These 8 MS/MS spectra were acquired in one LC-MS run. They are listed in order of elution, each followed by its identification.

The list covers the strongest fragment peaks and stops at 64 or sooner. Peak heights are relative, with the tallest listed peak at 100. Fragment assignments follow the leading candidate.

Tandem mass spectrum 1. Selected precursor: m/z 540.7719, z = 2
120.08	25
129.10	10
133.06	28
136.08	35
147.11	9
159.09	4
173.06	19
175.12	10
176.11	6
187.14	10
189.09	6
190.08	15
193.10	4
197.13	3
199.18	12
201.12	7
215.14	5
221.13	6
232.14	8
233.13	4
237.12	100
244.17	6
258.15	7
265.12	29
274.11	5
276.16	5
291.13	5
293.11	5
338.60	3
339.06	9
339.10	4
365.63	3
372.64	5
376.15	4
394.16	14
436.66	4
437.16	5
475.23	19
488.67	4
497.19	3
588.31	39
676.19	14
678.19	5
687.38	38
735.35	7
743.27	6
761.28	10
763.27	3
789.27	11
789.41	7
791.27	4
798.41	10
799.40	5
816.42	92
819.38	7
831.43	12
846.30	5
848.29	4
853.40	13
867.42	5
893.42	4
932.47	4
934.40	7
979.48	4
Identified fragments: 175.12 -> y1, 232.14 -> y2, 475.23 -> y4, 588.31 -> y5, 687.38 -> y6, 816.42 -> y7, 979.48 -> y8, 265.12 -> b2, 394.16 -> b3, 798.41 -> y7-H2O, 799.40 -> y7-NH3, 376.15 -> b3-H2O, 237.12 -> a2, 293.11 -> YE internal, 136.08 -> Imm-Y
Candidate sequences:
- TYEVLNEGR	0.99
Elemental formula: C46H73N13O17 | Error: +4.2 ppm | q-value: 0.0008 | Measured neutral mass: 1079.529 Da

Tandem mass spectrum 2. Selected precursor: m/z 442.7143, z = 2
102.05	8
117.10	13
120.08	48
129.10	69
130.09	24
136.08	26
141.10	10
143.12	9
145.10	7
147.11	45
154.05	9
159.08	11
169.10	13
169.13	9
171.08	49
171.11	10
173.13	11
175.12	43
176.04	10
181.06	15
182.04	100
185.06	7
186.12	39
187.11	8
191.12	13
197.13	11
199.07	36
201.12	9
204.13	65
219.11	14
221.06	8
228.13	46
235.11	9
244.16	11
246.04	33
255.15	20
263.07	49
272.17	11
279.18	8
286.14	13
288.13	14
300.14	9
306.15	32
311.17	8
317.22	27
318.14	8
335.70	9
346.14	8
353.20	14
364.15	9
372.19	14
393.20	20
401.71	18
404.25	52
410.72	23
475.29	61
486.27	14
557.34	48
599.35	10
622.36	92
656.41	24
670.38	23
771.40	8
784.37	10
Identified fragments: 147.11 -> y1, 204.13 -> y2, 317.22 -> y3, 404.25 -> y4, 475.29 -> y5, 622.36 -> y6, 263.07 -> b2, 129.10 -> y1-H2O, 130.09 -> y1-NH3, 186.12 -> y2-H2O, 187.11 -> y2-NH3, 199.07 -> b2-CH4SO, 410.72 -> parent-CH4SO++, 288.13 -> FAS-H2O internal, 306.15 -> FAS internal, 120.08 -> Imm-F
Candidate sequences:
- DM(ox)FASLGK	0.99
Elemental formula: C38H61N9O13S | Error: +3.5 ppm | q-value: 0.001 | Measured neutral mass: 883.414 Da

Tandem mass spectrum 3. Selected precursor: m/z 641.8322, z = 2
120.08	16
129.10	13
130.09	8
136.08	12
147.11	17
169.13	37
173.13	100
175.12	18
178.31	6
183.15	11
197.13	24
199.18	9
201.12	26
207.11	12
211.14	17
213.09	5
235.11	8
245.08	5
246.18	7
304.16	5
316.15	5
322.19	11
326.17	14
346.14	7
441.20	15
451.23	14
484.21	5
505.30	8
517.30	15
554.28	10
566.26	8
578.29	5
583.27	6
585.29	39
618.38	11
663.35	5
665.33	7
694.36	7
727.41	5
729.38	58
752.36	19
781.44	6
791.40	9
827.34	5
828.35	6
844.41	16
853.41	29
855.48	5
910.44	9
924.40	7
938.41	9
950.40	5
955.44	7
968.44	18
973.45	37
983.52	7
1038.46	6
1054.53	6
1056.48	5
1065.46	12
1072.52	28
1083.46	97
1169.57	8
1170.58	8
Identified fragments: 147.11 -> y1, 246.18 -> y2, 517.30 -> y5, 729.38 -> y7, 844.41 -> y8, 973.45 -> y9, 1072.52 -> y10, 1169.57 -> y11, 585.29 -> y11++, 211.14 -> b2, 554.28 -> b5, 938.41 -> b9, 129.10 -> y1-H2O, 130.09 -> y1-NH3, 955.44 -> y9-H2O, 183.15 -> a2, 326.17 -> PVE internal, 441.20 -> PVED internal, 484.21 -> PDGDV internal, 583.27 -> PDGDVV internal, 1170.58 -> y11 isotope
Candidate sequences:
- IPVEDPDGDVVK	0.99
Elemental formula: C56H91N13O21 | Error: +3.6 ppm | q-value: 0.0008 | Measured neutral mass: 1281.650 Da

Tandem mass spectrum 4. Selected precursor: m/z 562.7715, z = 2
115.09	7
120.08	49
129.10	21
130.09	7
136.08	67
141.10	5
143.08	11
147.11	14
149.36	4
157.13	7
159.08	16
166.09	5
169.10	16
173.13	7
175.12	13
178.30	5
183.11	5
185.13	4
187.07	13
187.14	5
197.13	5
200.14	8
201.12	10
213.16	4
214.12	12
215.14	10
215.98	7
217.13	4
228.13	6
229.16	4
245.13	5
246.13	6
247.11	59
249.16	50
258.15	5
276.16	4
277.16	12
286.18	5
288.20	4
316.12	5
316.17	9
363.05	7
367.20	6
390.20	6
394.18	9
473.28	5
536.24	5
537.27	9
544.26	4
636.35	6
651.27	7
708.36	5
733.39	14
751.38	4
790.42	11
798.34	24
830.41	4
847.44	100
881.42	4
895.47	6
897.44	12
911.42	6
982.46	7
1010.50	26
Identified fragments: 147.11 -> y1, 276.16 -> y2, 536.24 -> y4, 651.27 -> y5, 798.34 -> y6, 911.42 -> y7, 982.46 -> y8, 143.08 -> b2, 214.12 -> b3, 129.10 -> y1-H2O, 130.09 -> y1-NH3, 258.15 -> y2-H2O, 115.09 -> a2, 120.08 -> Imm-F
Candidate sequences:
- AAAIFDEMEK	0.99
Elemental formula: C49H77N11O17S | Error: +5.8 ppm | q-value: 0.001 | Measured neutral mass: 1123.528 Da

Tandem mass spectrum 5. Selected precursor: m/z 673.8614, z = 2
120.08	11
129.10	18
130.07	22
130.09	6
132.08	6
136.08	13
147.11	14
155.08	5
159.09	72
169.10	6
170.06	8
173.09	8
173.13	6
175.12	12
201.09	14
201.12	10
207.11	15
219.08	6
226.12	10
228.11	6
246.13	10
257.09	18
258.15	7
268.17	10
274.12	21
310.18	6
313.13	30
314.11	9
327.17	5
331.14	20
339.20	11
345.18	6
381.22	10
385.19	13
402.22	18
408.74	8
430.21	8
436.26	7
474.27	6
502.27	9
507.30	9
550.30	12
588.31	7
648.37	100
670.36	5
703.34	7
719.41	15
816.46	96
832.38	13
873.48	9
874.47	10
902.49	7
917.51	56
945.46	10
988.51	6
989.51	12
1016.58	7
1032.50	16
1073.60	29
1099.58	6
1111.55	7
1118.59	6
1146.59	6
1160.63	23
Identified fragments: 147.11 -> y1, 310.18 -> y2, 381.22 -> y3, 648.37 -> y6, 719.41 -> y7, 816.46 -> y8, 408.74 -> y8++, 917.51 -> y9, 1016.58 -> y10, 1073.60 -> y11, 1160.63 -> y12, 274.12 -> b2, 331.14 -> b3, 430.21 -> b4, 129.10 -> y1-H2O, 130.09 -> y1-NH3, 313.13 -> b3-H2O, 246.13 -> a2, 402.22 -> a4, 155.08 -> PG internal, 169.10 -> PA internal, 173.13 -> VT-CO internal, 201.12 -> VT internal, 226.12 -> APG internal, 258.15 -> GVT internal, 268.17 -> PGL internal, 339.20 -> APGL internal, 345.18 -> SGVT internal, 436.26 -> PAPGL internal, 502.27 -> PGLAY internal, 507.30 -> PAPGLA internal, 136.08 -> Imm-Y, 159.09 -> Imm-W
Candidate sequences:
- WSGVTPAPGLAYK	0.99
Elemental formula: C64H95N15O17 | Error: +3.9 ppm | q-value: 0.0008 | Measured neutral mass: 1345.708 Da

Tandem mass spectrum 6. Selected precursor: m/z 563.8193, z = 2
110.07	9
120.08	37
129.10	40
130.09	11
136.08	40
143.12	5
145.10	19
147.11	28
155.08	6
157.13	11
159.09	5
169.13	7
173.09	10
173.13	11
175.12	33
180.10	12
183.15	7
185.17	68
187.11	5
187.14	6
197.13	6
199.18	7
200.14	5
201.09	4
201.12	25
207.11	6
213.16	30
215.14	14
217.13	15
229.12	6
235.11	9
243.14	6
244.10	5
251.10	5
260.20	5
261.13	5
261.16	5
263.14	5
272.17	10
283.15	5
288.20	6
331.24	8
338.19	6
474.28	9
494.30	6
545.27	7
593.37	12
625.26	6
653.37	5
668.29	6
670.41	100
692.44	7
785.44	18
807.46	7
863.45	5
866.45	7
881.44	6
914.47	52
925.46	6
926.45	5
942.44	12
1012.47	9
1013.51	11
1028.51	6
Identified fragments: 175.12 -> y1, 288.20 -> y2, 474.28 -> y3, 670.41 -> y5, 785.44 -> y6, 914.47 -> y7, 213.16 -> b2, 185.17 -> a2, 159.09 -> Imm-W
Candidate sequences:
- LVEDPVWIR	0.99
Elemental formula: C53H83N13O14 | Error: +5.1 ppm | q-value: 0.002 | Measured neutral mass: 1125.624 Da

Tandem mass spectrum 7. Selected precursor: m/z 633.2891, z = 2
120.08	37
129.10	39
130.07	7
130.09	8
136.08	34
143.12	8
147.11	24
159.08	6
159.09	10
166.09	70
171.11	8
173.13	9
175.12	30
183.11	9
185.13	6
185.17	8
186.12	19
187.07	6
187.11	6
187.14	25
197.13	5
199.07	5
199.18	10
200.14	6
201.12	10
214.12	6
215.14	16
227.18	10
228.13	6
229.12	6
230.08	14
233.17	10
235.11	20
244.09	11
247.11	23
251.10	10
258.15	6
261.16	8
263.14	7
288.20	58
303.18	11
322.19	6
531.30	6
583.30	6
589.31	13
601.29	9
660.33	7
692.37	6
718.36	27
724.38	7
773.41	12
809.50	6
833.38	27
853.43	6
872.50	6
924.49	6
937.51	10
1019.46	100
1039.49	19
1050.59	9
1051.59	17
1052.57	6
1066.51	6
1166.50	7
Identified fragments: 175.12 -> y1, 288.20 -> y2, 589.31 -> y4, 718.36 -> y5, 833.38 -> y6, 1019.46 -> y7, 1166.50 -> y8, 247.11 -> b2, 183.11 -> b2-CH4SO, 601.29 -> parent-CH4SO++, 159.09 -> Imm-W
Candidate sequences:
- VM(ox)WDEWDLR	0.99
Elemental formula: C57H80N14O17S | Error: +7.1 ppm | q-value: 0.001 | Measured neutral mass: 1264.564 Da

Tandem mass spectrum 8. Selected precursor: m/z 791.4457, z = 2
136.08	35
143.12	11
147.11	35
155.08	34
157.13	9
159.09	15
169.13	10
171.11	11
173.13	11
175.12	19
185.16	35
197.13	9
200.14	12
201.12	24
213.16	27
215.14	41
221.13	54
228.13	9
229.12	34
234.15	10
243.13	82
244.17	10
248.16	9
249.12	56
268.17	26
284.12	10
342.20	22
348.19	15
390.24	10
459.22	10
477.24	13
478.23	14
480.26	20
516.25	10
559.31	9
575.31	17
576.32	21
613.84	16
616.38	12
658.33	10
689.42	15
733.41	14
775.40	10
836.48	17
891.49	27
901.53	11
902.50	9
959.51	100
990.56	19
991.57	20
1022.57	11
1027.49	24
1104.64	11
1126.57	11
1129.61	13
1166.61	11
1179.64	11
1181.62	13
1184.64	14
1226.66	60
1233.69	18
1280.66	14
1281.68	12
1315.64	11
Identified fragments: 147.11 -> y1, 234.15 -> y2, 390.24 -> y4, 733.41 -> y7, 959.51 -> y9, 480.26 -> y9++, 1129.61 -> y11, 1226.66 -> y12, 613.84 -> y12++, 243.13 -> b2, 215.14 -> a2, 268.17 -> IPG internal
Candidate sequences:
- LEIPGLPELTEVGSK	0.99
Elemental formula: C71H120N16O24 | Error: +6.8 ppm | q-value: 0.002 | Measured neutral mass: 1580.877 Da

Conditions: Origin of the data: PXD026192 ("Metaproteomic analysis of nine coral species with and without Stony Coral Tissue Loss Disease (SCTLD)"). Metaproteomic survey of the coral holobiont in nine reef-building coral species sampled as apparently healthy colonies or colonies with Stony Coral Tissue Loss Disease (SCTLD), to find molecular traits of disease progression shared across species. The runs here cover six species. Protein cleavage by trypsin. Which instrument? Orbitrap Fusion Lumos.